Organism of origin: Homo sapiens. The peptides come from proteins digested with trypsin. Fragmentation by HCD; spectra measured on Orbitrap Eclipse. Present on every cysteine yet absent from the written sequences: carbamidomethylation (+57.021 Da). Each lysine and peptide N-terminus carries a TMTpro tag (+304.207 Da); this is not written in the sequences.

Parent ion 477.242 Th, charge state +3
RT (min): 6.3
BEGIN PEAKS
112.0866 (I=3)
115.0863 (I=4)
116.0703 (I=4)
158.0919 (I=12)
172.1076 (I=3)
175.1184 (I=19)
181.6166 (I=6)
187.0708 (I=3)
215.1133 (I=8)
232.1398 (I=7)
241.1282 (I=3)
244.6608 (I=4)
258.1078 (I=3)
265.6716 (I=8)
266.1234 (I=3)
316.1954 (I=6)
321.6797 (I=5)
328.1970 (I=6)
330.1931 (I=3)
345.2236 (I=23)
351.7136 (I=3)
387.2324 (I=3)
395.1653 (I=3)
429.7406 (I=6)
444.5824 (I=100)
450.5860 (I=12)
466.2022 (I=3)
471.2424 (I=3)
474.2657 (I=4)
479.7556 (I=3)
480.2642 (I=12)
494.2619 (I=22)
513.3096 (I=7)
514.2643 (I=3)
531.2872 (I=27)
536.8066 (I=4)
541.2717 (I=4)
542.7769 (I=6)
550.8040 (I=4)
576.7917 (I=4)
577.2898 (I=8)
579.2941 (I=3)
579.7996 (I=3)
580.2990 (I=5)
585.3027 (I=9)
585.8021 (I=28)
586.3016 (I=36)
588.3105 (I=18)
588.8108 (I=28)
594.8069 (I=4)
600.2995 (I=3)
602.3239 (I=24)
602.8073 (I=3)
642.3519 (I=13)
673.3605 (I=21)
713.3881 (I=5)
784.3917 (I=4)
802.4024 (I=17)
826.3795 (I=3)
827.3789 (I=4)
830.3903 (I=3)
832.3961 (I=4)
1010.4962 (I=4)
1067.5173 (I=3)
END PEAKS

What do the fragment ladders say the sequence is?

From precursor m/z 477.242 and charge 3+, the neutral mass comes to 1428.704 Da.

Reading the y ions from the C-terminus, with water plus a proton (19.018) as the start:
y1 175.1184: +156.1006 = R
y2 232.1398: +57.0214 = G
y3 345.2236: +113.0838 = L/I
y4 474.2657: +129.0421 = E
y5 531.2872: +57.0215 = G
y6 602.3239: +71.0367 = A
y7 673.3605: +71.0366 = A
y8 802.4024: +129.0419 = E
Delta (MH+ - last y): 627.31 = a gap, perhaps C(+57.02) + Y, after taking off the terminal +304.21

Result: [gap 627.31]EAAGELGR, incomplete where a mass is shown. L stands for leucine or isoleucine, which have the same mass.

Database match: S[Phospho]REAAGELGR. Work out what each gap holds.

627.31 Da is [TMTpro]-S[Phospho]R, whose residues add up to 627.307.
Calculated mass 1428.705 Da; observed 1428.704 Da.

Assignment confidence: confident
Fragment ions:
m/z 444.5824: p-H3PO4^3+
m/z 531.2872: y(5)
m/z 602.3239: y(6)
m/z 345.2236: y(3)
m/z 494.2619: b(7)-H3PO4^2+
m/z 673.3605: y(7)
m/z 175.1184: y(1)
m/z 802.4024: y(8)
m/z 158.0919: y(1)-NH3
m/z 585.3027: y(6)-NH3
m/z 215.1133: y(2)-NH3
m/z 265.6716: b(2)-H3PO4^2+
m/z 232.1398: y(2)
m/z 328.1970: y(3)-NH3
m/z 429.7406: b(6)-H3PO4^2+
m/z 474.2657: y(4)
m/z 784.3917: y(8)-H2O
m/z 550.8040: b(8)-H3PO4^2+
m/z 187.0708: GE internal
m/z 330.1931: b(3)-H3PO4^2+
m/z 258.1078: AGE internal
m/z 471.2424: p-H2O^3+
m/z 514.2643: y(5)-NH3
m/z 479.7556: y(9)^2+
m/z 112.0866: R-NH3 immonium